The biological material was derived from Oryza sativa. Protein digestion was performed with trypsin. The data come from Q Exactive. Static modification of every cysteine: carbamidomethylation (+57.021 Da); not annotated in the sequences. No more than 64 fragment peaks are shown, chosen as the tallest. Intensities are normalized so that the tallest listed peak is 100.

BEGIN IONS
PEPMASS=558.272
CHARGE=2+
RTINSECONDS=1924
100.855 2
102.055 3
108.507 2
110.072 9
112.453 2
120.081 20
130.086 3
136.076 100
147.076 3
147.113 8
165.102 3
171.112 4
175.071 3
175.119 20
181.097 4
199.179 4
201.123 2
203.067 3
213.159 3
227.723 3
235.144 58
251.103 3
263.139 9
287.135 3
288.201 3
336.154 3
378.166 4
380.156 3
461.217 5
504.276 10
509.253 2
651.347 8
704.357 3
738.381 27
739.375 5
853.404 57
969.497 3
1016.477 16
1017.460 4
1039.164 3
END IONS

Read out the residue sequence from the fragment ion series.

Precursor m/z 558.272, charge 2+, neutral mass 1114.529 Da.

Series: y; read from: C-terminus; start: water plus a proton (19.018):
y1 175.119: +156.101 = R
y? 504.276: +329.157 = a gap, left open
y? 651.347: +147.071 = F
y? 738.381: +87.034 = S
y? 853.404: +115.023 = D
y? 1016.477: +163.073 = Y
The last y ion falls 99.06 short of MH+, which corresponds to V

The b ladder begins at 1.007 (a proton) and is read from the N-terminus:
b2 263.139: +262.132 = a mass that would fit V + Y
b3 378.166: +115.027 = D

These singly charged ions give only part of the sequence: VYDSF(329.157 Da)R.

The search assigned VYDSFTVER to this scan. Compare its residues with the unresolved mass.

The gap of 329.157 is TVE, calculated 329.159.
Calculated mass 1114.529 Da; observed 1114.529 Da.

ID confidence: confident
Matched peaks: imm. E (102.055), imm. F (120.081), imm. Y (136.076), int DS-CO (175.071), y1+ (175.119), int TV (201.123), int DS (203.067), a2+ (235.144), b2+ (263.139), y2-NH3+ (287.135), int SFT (336.154), b3+ (378.166), y4+ (504.276), y5+ (651.347), y6+ (738.381), y7+ (853.404), y8+ (1016.477)